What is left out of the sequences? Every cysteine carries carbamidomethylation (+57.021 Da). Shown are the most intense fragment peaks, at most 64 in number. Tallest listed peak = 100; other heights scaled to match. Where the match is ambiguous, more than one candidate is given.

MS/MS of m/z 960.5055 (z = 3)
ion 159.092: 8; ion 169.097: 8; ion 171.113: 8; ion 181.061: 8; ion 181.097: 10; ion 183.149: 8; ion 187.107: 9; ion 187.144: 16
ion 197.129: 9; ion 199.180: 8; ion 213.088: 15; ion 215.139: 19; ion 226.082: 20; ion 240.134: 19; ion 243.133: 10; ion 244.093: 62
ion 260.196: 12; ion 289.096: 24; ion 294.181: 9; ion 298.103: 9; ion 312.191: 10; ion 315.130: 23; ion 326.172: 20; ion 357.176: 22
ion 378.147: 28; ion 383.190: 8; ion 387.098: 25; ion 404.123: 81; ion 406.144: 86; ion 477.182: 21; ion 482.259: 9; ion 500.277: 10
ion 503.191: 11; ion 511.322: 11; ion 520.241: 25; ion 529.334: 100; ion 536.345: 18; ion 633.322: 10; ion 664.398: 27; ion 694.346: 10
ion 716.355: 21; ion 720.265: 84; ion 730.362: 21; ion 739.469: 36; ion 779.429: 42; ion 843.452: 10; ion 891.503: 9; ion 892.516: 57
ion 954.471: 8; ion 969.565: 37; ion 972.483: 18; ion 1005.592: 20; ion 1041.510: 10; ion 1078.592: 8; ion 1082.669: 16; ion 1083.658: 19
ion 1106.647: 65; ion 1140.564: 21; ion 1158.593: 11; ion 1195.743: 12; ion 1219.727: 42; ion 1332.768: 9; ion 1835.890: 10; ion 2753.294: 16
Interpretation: ETIEKELESVCQDVLTLLDQYLIK
Certainty: 99%
Modifications: only the fixed ones; Elemental formula: C127H211N29O44S; Bond coverage: 13 of 23; Measured neutral mass: 2878.495 Da
What each peak is:
260.196 → y2
187.144 → y3++
536.345 → y4
664.398 → y5
779.429 → y6
892.516 → y7
1005.592 → y8
1106.647 → y9
1219.727 → y10
730.362 → b6
843.452 → b7
972.483 → b8
1158.593 → b10
213.088 → b2-H2O
326.172 → b3-H2O
357.176 → b6-NH3++
954.471 → b8-H2O
1041.510 → b9-H2O
1140.564 → b10-H2O
404.123 → CQD internal
503.191 → VCQD internal
520.241 → LDQY internal

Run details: Recorded for this sample: organism: Carassius carassius. The protease used was trypsin. These spectra were measured on Q Exactive.